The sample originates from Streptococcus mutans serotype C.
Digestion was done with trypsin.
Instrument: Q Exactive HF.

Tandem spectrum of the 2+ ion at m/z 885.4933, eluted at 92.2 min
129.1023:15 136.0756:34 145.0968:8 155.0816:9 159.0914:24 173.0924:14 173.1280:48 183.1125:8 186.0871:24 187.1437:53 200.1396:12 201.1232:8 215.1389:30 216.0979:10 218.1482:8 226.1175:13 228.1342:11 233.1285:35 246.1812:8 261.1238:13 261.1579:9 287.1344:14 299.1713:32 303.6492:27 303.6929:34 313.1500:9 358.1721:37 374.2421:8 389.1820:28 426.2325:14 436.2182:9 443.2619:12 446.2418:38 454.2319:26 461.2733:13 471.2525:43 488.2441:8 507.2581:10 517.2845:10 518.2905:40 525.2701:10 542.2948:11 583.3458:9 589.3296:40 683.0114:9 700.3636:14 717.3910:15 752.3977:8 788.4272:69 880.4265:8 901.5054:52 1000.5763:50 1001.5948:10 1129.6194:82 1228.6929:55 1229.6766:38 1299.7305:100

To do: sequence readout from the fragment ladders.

The uncharged mass of the precursor at m/z 885.4933 (2+) is 1768.972 Da.

y ions in order from the C-terminus, measured from water plus a proton (19.018):
y2 246.1812: +227.1634 = tentatively K + V, order unknown
y3 374.2421: +128.0609 = Q
y4 461.2733: +87.0312 = S
y5 518.2905: +57.0172 = G
y6 589.3296: +71.0391 = A
y7 717.3910: +128.0614 = Q
y8 788.4272: +71.0362 = A
y9 901.5054: +113.0782 = L/I
y10 1000.5763: +99.0709 = V
y11 1129.6194: +129.0431 = E
y12 1228.6929: +99.0735 = V
y13 1299.7305: +71.0376 = A
What remains between the final y ion and the whole peptide (MH+)? 470.25 = a gap (residues unknown)

From the N-terminus, the b series, with one proton (1.007) as its origin:
b2 173.0924: +172.0851 = tentatively A + T, order unknown
b4 358.1721: +185.0797 = tentatively A + N, or G + Q, order unknown
b5 471.2525: +113.0804 = L/I
b6 542.2948: +71.0423 = A

These singly charged ions give only part of the sequence: {172.0851}{185.0797}LAVEVLAQAGSQ{227.1634}. Each L may be isoleucine.

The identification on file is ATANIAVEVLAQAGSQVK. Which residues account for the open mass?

172.0851: AT, 172.085 by calculation
185.0797: AN, 185.080 by calculation
227.1634: VK, 227.163 by calculation
The whole peptide comes to 1768.968 Da, against 1768.972 measured.

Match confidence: very strong
Matched peaks: y1-H2O (129.10); a2 (145.10); b2-H2O (155.08); b2 (173.09); int(AN) (186.09); int(NI-CO) (200.14); int(SQ) (216.10); b3-H2O (226.12); int(NI) (228.13); y2 (246.18); int(TAN) (287.13); int(ANI) (299.17); b4 (358.17); y3 (374.24); y4-H2O (443.26); b5-NH3 (454.23); y4 (461.27); b5 (471.25); y5 (518.29); b6-NH3 (525.27); b6 (542.29); y6 (589.33); y7-NH3 (700.36); y7 (717.39); b8-H2O (752.40); y8 (788.43); y9 (901.51); y10 (1000.58); y11 (1129.62); y12 (1228.69); y13 (1299.73)